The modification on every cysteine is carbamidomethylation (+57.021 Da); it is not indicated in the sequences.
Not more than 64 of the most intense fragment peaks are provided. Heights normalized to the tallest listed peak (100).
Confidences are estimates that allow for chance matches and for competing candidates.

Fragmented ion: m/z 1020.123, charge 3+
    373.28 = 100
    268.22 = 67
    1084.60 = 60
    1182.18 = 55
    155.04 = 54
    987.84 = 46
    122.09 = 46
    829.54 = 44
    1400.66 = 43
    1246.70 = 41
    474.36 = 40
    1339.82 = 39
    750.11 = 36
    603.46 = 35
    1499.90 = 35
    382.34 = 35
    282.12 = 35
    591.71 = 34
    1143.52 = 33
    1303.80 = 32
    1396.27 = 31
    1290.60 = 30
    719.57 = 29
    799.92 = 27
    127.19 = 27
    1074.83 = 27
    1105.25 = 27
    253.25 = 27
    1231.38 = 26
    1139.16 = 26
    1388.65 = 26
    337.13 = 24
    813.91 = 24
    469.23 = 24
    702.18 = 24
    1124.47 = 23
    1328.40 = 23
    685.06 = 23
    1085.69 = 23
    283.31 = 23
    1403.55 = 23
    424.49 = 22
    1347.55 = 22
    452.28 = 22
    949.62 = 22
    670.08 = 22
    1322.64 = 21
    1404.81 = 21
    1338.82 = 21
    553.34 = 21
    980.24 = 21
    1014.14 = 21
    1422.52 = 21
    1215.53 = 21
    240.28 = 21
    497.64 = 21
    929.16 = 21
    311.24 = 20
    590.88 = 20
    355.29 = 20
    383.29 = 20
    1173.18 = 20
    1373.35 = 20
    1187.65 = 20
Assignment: GPLNSESSNQSLCSVGSLS[Phospho]DKEVETPEK, leaning; else GPLNSESSNQSLCSVGS[Phospho]LSDKEVETPEK, doubtful
Organism: Homo sapiens | Precursor neutral mass: 3057.347 Da
Assignments, taking the likeliest candidate: y3 373.28 | y4 474.36 | y5 603.46 | y13 2+ 750.11 | y21 2+ 1187.65 | y22 2+ 1231.38 | y25 2+ 1396.27 | b2 155.04 | b3 268.22 | b4 382.34 | b5 469.23 | y3-H2O 355.29 | y22-H3PO4 2+ 1182.18 | y23-H3PO4 2+ 1246.70 | b5-NH3 452.28 | a2 127.19 | a3 240.28 | parent-H3PO4 3+ 987.84

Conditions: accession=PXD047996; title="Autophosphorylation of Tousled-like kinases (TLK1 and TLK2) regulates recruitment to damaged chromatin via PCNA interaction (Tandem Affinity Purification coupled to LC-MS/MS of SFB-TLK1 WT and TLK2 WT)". The sample was obtained from Homo sapiens. The study asks how Tousled-like kinases TLK1 and TLK2 are recruited to damaged chromatin. This dataset holds tandem affinity purification mass spectrometry of tagged wild-type TLK1 and TLK2 expressed in HEK293T cells to identify their interaction partners. Sample details: strain: HEK293T; material: cell lysate, soluble fraction; genotype: overexpression of SFB-tagged TLK2 wild type; treatment: bait SFB-TLK2; time: 24 hours after transfection; medium: DMEM with 10% fetal bovine serum; extract: tandem affinity purification (streptavidin, S-protein). The experiment used Orbitrap Fusion as its mass spectrometer. Expect fragment mass errors of up to 0.5 m/z.